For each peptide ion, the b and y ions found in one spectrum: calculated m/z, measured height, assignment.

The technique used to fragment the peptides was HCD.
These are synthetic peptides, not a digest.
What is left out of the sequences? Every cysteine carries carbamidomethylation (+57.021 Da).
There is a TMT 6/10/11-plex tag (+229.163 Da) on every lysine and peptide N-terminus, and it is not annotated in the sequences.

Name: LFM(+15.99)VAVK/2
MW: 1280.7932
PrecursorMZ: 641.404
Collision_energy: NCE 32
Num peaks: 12
343.254 100 b1
376.276 72 y1
475.344 32 y2
490.323 52 b2
546.381 67 y3
637.358 24 b3
645.450 41 y4
736.427 15 b4
792.485 16 y5
807.464 20 b5
906.532 13 b6
939.553 31 y6

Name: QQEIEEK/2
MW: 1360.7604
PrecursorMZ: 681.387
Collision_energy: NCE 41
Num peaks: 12
358.229 34 b1
376.276 70 y1
486.287 29 b2
505.318 58 y2
615.330 100 b3
634.361 34 y3
728.414 30 b4
747.445 50 y4
857.457 33 b5
876.488 19 y5
986.499 29 b6
1004.546 22 y6

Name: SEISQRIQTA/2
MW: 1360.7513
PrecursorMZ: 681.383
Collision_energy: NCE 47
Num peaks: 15
191.103 22 y2
317.202 29 b1
319.161 3 y3
446.245 100 b2
465.764 14 b6^2+
522.306 2 b7^2+
559.329 50 b3
586.335 2 b8^2+
588.346 6 y5
646.361 31 b4
716.405 3 y6
774.419 14 b5
803.437 6 y7
916.521 11 y8
1045.564 3 y9

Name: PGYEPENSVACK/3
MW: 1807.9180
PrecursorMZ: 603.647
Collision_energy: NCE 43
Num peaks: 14
268.657 4 y2^2+
304.175 3 y3^2+
376.276 63 y1
536.306 71 y2
547.308 44 b3
607.344 100 y3
676.350 64 b4
706.412 23 y4
773.403 3 b5
793.444 18 y5
902.446 4 b6
907.487 10 y6
1036.529 3 y7
1133.582 4 y8

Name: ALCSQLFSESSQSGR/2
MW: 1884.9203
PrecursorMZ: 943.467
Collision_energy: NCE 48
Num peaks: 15
175.119 28 y1
232.140 10 y2
301.207 100 b1
319.172 9 y3
414.291 38 b2
447.231 4 y4
534.263 6 y5
574.322 23 b3
621.295 9 y6
661.354 11 b4
750.338 2 y7
789.413 20 b5
837.370 3 y8
902.497 5 b6
984.438 2 y9

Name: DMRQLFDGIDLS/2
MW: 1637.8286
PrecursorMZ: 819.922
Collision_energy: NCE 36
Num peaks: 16
219.134 3 y2
345.197 14 b1
476.238 1 b2
510.779 5 b6^2+
568.292 84 b7^2+
596.803 18 b8^2+
632.339 2 b3
653.345 9 b9^2+
710.858 100 b10^2+
767.400 7 b11^2+
873.481 1 b5
1135.577 4 b7
1192.598 4 b8
1294.646 5 y11
1305.682 1 b9
1420.709 3 b10

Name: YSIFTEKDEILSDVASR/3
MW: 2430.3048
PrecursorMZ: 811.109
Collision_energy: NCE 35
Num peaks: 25
175.119 38 y1
333.188 6 y3
393.234 31 b1
432.257 100 y4
480.266 31 b2
593.350 25 b3
634.315 12 y6
664.387 6 b7^2+
721.900 38 b8^2+
731.409 19 y11^2+
740.418 12 b4
747.400 12 y7
786.422 31 b9^2+
841.466 6 b5
842.964 19 b10^2+
846.454 6 y13^2+
860.484 12 y8
899.506 12 b11^2+
919.989 12 y14^2+
970.508 12 b6
989.526 31 y9
1000.535 44 b13^2+
1020.047 12 y16^2+
1104.553 12 y10
1129.104 19 b16^2+

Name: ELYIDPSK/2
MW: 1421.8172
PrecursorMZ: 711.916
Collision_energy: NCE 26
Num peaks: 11
359.213 8 b1
376.276 3 y1
472.297 8 b2
560.361 100 y3
635.360 9 b3
675.387 9 y4
748.444 9 b4
788.472 6 y5
863.471 91 b5
951.535 7 y6
1064.619 5 y7